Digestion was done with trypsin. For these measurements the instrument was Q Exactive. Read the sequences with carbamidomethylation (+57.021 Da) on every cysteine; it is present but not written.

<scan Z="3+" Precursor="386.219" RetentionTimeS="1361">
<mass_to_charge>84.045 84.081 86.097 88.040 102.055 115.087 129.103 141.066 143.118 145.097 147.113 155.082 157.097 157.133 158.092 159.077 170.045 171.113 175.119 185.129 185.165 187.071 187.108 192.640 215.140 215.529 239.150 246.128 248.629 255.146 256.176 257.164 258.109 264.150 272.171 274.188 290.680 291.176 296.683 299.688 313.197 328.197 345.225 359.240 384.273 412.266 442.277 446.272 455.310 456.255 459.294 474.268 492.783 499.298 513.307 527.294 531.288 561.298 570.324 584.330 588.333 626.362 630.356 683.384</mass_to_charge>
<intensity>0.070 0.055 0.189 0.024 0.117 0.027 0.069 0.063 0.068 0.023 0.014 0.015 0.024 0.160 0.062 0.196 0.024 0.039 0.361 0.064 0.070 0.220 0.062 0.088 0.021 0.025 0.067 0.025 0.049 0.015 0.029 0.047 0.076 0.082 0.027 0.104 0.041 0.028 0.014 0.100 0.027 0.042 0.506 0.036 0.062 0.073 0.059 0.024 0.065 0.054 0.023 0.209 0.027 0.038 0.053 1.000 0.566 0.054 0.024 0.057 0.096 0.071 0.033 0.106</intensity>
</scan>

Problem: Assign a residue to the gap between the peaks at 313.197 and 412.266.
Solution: The gap amounts to 99.069; the matching residue is valine (V) at residue mass 99.068.

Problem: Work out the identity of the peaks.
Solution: 175.119 (y1 +R), 274.188 (y2 +V), 345.225 (y3 +A), 474.268 (y4 +E), 531.288 (y5 +G), 630.356 (y6 +V), 256.176 (b2 +VR), 313.197 (b3 +G), 412.266 (b4 +V), 527.294 (b5 +D), 264.150 (b5 2+), 626.362 (b6 +V), 683.384 (b7 +G), 158.092 (y1-NH3), 257.164 (y2-NH3), 328.197 (y3-NH3), 456.255 (y4-H2O), 239.150 (b2-NH3), 255.146 (b5-H2O 2+), 384.273 (a4), 499.298 (a5), 129.103 (internal-GV-CO), 143.118 (internal-AV-CO), 157.097 (internal-GV), 159.077 (internal-GE-CO), 171.113 (internal-AV), 187.071 (internal-GE), 258.109 (internal-GEA), 84.045 (E-H2O immonium), 88.040 (D immonium), 102.055 (E immonium)

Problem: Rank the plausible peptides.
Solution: VRGVDVGEAVR (prob. 99%)

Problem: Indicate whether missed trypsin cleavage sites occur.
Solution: Total missed: 1 (after R2).